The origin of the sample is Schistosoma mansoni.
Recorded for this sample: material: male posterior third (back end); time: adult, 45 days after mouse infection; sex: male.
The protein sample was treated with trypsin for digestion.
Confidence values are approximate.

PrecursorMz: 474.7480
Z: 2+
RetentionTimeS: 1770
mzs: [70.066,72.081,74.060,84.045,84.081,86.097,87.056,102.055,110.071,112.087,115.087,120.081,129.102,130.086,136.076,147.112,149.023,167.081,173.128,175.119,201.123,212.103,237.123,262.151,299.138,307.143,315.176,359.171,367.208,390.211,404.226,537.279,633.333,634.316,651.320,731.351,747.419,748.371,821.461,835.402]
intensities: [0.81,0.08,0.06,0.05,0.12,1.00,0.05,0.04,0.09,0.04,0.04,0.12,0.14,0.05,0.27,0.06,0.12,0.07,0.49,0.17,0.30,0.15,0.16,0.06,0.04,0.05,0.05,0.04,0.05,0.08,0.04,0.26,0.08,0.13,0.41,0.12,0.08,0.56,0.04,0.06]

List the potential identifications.
ISPNFQSR (confidence 0.99)

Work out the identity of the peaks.
86.097 -> L/I immonium | 70.066 -> P immonium | 748.371 -> y6 | 173.128 -> a2 | 651.320 -> y5 | 201.123 -> b2 | 537.279 -> y4 | 175.119 -> y1 | 212.103 -> int. PN | 731.351 -> y6-NH3 | 120.081 -> F immonium | 390.211 -> y3 | 262.151 -> y2 | 835.402 -> y7 | 87.056 -> N immonium | 84.045 -> Q-NH3 immonium | 359.171 -> int. PNF | 112.087 -> R-NH3 immonium

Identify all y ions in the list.
y1, y2, y3, y4, y5, y6 and y7.

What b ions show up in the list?
b2.